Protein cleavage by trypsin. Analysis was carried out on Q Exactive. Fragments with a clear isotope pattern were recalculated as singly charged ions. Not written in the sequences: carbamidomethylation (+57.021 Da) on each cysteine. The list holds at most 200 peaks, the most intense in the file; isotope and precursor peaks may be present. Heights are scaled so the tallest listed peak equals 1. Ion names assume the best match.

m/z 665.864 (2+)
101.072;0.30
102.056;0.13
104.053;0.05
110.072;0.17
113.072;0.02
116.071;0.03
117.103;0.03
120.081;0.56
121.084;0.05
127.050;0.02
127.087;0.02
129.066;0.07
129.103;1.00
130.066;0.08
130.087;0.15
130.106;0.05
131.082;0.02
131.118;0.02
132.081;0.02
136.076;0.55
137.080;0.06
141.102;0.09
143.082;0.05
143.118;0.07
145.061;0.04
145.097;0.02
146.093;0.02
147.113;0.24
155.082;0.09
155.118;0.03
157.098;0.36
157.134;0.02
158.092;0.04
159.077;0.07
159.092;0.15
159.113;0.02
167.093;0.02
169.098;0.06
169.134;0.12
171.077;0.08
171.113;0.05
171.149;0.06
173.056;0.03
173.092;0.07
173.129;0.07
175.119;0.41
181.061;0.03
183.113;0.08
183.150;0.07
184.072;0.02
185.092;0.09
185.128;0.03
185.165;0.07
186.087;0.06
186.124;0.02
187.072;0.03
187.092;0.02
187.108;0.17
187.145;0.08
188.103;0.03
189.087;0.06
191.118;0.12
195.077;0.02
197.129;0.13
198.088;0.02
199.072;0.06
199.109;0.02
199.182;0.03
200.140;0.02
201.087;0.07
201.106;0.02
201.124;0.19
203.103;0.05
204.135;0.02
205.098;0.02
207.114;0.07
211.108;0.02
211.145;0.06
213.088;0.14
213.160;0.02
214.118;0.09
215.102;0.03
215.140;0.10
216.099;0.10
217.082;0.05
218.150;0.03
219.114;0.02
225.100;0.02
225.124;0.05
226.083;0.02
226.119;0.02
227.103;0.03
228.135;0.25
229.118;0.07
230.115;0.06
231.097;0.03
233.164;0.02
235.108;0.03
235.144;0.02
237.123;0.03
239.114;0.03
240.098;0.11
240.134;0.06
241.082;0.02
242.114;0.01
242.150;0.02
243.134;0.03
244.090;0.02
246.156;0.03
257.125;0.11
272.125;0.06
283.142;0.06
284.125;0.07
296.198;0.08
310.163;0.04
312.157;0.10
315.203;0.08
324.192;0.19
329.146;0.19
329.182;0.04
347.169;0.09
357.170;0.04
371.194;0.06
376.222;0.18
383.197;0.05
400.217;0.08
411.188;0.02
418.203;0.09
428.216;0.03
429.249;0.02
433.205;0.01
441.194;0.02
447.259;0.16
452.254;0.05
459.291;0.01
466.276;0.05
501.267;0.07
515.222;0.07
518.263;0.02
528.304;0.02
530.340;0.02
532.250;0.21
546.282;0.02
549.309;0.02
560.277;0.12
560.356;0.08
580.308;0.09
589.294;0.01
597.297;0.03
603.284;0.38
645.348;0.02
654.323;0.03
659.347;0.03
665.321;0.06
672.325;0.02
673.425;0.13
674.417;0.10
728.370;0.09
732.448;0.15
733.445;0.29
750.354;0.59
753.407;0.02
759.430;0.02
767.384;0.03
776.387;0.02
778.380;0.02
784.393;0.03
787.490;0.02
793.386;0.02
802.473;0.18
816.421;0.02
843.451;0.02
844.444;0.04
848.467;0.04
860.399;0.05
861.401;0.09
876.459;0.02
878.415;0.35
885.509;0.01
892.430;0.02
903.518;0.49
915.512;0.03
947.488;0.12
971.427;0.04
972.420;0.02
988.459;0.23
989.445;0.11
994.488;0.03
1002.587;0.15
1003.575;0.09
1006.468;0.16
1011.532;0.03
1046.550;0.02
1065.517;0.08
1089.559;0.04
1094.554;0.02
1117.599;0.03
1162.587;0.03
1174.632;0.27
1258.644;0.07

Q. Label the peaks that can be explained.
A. y(1)+ at 147.113, y(3)+ at 376.222, y(4)+ at 447.259, y(6)+ at 673.425, y(7)+ at 802.473, y(8)+ at 903.518, y(9)+ at 1002.587, y(10)+ at 1117.599, y(11)+ at 1174.632, b(2)+ at 157.098, b(3)+ at 214.118, b(4)+ at 329.146, b(5)+ at 428.216, y(1)-NH3+ at 130.087, y(4)-H2O+ at 429.249, y(8)-H2O+ at 885.509, a(2)+ at 129.103, a(3)+ at 186.124, a(5)+ at 400.217, int. VGD at 272.125, int. VGDV at 371.194, Q immonium at 101.072, E immonium at 102.056, a(2)+ M+1 at 130.106

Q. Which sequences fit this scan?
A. GVGDVTELLATQK (prob. 0.99)

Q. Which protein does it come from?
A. Multidrug resistance protein A (Tb08.26N11.730, Q581W6), residues 559 to 571.

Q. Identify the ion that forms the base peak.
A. The identity of the m/z 129.103 peak is a(2)+: the first 2 residues (GV), charge 1+, minus CO.

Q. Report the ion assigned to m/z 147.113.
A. For m/z 147.113, the assignment is y(1)+: the last residue (K), charge 1+.

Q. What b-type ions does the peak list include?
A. b2, b3, b4 and b5.